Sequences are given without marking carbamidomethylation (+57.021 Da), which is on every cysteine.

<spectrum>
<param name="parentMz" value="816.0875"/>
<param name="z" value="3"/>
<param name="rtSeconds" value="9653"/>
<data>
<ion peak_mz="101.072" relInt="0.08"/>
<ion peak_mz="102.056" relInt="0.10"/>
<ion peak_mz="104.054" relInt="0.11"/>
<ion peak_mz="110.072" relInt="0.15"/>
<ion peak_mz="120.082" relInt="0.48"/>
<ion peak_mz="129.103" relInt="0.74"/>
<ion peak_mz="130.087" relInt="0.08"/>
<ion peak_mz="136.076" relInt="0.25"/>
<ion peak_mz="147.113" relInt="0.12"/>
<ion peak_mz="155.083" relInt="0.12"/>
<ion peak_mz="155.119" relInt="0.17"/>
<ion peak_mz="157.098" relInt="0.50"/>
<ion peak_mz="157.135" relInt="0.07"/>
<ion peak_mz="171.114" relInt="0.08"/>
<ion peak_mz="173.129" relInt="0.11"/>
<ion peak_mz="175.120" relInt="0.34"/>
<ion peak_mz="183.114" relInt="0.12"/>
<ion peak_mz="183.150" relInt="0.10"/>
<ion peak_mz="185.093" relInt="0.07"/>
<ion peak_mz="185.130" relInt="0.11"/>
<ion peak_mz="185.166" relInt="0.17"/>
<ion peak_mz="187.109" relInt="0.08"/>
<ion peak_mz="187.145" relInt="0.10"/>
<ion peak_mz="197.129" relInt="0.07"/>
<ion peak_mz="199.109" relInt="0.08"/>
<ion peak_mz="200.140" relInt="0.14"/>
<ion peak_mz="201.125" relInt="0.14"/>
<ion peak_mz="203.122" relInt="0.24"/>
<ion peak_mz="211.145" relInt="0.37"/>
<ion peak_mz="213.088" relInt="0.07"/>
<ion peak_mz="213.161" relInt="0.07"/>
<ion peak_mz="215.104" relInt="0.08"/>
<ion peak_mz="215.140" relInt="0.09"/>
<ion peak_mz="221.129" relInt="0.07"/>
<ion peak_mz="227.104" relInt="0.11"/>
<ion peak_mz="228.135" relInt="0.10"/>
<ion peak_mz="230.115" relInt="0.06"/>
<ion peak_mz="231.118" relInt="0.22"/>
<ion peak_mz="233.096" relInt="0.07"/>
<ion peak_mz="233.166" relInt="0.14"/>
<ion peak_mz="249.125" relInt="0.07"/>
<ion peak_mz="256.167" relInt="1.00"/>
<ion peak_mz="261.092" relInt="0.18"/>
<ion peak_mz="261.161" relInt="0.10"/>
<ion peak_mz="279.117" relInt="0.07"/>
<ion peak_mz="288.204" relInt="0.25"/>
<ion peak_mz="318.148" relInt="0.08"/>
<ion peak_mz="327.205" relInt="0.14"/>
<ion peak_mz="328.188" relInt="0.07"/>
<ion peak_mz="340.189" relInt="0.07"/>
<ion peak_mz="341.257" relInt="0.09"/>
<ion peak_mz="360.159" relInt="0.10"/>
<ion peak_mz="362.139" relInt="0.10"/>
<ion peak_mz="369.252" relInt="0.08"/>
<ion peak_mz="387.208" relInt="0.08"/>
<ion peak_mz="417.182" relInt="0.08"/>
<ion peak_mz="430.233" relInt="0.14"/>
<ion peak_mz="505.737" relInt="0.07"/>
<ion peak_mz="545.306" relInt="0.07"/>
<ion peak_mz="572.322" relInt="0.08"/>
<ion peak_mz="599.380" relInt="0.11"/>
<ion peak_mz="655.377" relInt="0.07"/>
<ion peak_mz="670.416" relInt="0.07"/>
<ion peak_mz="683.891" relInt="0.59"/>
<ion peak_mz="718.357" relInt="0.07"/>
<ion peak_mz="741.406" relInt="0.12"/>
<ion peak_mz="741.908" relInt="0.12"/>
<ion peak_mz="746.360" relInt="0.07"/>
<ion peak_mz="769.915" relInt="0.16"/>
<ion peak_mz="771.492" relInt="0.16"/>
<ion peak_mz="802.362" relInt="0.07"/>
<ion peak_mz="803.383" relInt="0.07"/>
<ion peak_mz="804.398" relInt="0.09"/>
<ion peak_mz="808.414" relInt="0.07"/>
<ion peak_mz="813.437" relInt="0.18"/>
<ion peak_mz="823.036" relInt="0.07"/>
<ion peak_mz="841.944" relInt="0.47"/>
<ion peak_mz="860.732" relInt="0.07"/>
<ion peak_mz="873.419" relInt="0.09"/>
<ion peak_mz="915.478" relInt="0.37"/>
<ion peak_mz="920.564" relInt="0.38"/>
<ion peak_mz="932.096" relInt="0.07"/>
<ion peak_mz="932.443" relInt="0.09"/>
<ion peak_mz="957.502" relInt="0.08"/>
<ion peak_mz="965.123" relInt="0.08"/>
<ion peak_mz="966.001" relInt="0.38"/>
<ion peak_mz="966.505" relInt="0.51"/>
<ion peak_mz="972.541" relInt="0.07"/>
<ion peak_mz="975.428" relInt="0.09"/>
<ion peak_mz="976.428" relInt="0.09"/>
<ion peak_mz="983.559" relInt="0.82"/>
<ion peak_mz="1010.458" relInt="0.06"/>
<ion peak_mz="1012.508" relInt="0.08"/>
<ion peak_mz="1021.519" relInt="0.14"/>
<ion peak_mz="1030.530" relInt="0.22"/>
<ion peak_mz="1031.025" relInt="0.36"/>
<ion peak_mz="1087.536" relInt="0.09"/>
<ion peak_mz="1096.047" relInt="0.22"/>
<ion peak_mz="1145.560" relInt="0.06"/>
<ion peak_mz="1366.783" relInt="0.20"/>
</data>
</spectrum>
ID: GVVMETFGSGN[+0.9840]GPTKPDLLQELR - almost certain
PTMs: deamidation on N11; Formula: C106H172N28O36S; Calculated monoisotopic mass: 2445.2210 Da; Intensity explained: 64%; Precursor neutral mass: 2445.241 Da; Stretches of unproven order: G1-V2, P13-K15, P16-L19, Q20-E21
Fragment assignments: 175.12 [y1] | 288.20 [y2] | 545.31 [y4] | 983.56 [y8] | 655.38 [y11 2+] | 1366.78 [y12] | 683.89 [y12 2+] | 741.41 [y13 2+] | 769.92 [y14 2+] | 813.44 [y15 2+] | 841.94 [y16 2+] | 915.48 [y17 2+] | 966.00 [y18 2+] | 1030.53 [y19 2+] | 1096.05 [y20 2+] | 157.10 [b2] | 256.17 [b3] | 387.21 [b4] | 1021.52 [y19-H2O 2+] | 1087.54 [y20-NH3 2+] | 746.36 [b7-H2O] | 803.38 [b8-H2O] | 129.10 [a2] | 155.08 [internal-GP] | 171.11 [internal-PT-CO] | 185.09 [internal-PD-CO] | 199.11 [internal-PT] | 203.12 [internal-VM-CO] | 213.09 [internal-PD] | 221.13 [internal-TF-CO] | 231.12 [internal-VM] | 233.10 [internal-ME-CO] | 249.13 [internal-TF] | 261.09 [internal-ME] | 327.21 [internal-PTK] | 360.16 [internal-VME] | 362.14 [internal-MET] | 101.07 [Q immonium] | 102.06 [E immonium] | 104.05 [M immonium] | 120.08 [F immonium] | 741.91 [y13 2+ isotope] | 966.51 [y18 2+ isotope] | 1031.03 [y19 2+ isotope]

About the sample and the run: In terms of species, the sample is from Homo sapiens. Recorded for this sample: method: Q Exactive, LC-MS/MS. The proteins were cleaved with trypsin. Fragmentation = HCD.